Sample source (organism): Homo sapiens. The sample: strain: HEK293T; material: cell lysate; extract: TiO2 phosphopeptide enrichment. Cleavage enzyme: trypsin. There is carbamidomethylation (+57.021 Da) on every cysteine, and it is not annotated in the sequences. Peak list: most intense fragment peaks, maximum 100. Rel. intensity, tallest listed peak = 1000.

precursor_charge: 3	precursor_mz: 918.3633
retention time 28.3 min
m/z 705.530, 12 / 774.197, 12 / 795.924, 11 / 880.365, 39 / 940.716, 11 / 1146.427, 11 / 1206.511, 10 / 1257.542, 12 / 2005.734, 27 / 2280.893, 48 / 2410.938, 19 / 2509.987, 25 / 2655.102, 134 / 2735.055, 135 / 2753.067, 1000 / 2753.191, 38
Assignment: ENVEYIEREES[Phospho]DGEY[Phospho]DEFGRK (0.25) / ENVEY[Phospho]IEREES[Phospho]DGEYDEFGRK (0.25) / ENVEY[Phospho]IEREESDGEY[Phospho]DEFGRK (0.10)
Assignments under the best match: y19-H3PO4^2 at 1206.511; y15 at 2005.734; y18 at 2410.938; y19 at 2509.987; precursor at 2753.067